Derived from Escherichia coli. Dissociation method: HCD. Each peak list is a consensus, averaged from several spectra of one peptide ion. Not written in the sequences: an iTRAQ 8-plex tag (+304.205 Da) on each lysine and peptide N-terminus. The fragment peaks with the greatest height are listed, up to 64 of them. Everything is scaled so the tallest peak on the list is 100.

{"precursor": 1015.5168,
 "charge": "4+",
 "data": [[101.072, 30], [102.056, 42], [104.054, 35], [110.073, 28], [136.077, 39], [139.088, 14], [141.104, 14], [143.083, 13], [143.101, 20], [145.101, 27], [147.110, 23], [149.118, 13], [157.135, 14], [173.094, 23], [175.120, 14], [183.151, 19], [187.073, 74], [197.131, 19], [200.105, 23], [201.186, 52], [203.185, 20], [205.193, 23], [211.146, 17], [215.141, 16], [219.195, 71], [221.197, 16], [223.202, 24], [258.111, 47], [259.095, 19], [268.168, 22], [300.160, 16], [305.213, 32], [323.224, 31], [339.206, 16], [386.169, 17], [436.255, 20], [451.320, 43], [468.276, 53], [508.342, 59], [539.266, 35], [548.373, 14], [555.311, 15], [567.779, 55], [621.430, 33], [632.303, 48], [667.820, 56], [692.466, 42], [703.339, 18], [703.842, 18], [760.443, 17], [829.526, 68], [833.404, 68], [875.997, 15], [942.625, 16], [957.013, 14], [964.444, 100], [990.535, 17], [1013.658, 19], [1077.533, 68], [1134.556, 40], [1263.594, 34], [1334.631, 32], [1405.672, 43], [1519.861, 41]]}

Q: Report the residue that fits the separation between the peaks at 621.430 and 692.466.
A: Taking the difference yields 71.036, in agreement with alanine (A), residue mass 71.037.

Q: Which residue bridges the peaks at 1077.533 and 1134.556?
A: The distance between the peaks is 57.023, which fits the residue mass of glycine (G), 57.021.

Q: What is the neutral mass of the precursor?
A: The value is 4058.038 Da, the product of (m/z − 1.00728) and 4.

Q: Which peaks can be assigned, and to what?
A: 964.444 b5 | 187.073 internal-GE | 833.404 b4 | 1077.533 b6 | 829.526 y5 | 508.342 y2 | 468.276 b1 | 258.111 internal-GEA | 451.320 y1 | 1405.672 b10 | 692.466 y4 | 102.056 immonium E | 1519.861 y11 | 1134.556 b7 | 136.077 immonium Y | 104.054 immonium M | 1263.594 b8 | 621.430 y3 | 1334.631 b9 | 305.213 intact tag | 101.072 immonium Q | 110.073 immonium H | 145.101 internal-TA-CO | 200.105 internal-AQ | 173.094 internal-TA | 1013.658 y7 | 197.131 internal-LT-H2O | 760.443 y11²⁺ | 386.169 internal-ADAQ | 300.160 internal-LGE | 215.141 internal-LT | 555.311 b2 | 957.013 y14²⁺ | 143.083 internal-AA

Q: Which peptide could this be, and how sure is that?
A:
* YSYDMLGEAALTAADAQAYMVSYQQAIHAIGK - 99%

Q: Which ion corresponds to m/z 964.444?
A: Ion: b5. m/z: 964.444. Corresponds to the first 5 residues (YSYDM), charge 1+.

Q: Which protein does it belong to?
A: Bifunctional protein PutA (putA, P09546), residues 282 to 313.